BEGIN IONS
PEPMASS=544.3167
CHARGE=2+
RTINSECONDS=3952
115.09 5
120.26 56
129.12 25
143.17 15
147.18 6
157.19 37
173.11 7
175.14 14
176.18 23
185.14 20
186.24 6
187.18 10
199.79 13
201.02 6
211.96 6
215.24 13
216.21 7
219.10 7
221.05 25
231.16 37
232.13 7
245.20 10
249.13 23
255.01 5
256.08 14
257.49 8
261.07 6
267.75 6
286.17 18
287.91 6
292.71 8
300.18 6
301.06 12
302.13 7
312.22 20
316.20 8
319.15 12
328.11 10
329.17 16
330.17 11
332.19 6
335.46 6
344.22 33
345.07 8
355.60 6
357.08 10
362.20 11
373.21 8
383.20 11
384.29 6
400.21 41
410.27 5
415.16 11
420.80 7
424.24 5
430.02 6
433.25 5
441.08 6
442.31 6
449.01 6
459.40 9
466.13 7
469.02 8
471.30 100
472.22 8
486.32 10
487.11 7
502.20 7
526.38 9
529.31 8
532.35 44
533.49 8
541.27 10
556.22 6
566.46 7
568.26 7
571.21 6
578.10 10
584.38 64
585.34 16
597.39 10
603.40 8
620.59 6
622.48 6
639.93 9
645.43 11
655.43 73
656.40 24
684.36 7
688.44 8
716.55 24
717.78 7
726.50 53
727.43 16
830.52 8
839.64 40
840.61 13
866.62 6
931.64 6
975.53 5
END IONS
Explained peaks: 157.19: y1-H2O | 175.14: y1 | 231.16: b2-H2O | 249.13: b2 | 292.71: y6++ | 312.22: y3-NH3 | 329.17: y3 | 344.22: b3-H2O | 362.20: b3 | 383.20: y4-NH3 | 400.21: y4 | 415.16: b4-H2O | 433.25: b4 | 471.30: y5 | 472.22: y5 M+1 | 486.32: b5-H2O | 584.38: y6 | 585.34: y6 M+1 | 655.43: y7 | 656.40: y7 M+1 | 688.44: b7 | 726.50: y8 | 727.43: y8 M+1 | 839.64: y9 | 840.61: y9 M+1
Best hit: FTLAALAAPGR
Confidence: 99%
Lower-ranked matches: none
Chemical formula: C50H82N14O13
Precursor error: +0.2 ppm
Share of listed intensity explained: 48%
Bond coverage: 8 of 10
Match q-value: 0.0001
Protein match: Valine--tRNA ligase (valS, A0AAX3WGP4)
Location: 573-583

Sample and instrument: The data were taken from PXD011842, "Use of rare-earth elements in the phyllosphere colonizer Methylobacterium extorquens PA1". The material is from Methylorubrum extorquens PA1. The digesting enzyme was trypsin. Spectra from Orbitrap Fusion, fragmentation method HCD. Expect fragment mass errors of up to 0.5 m/z.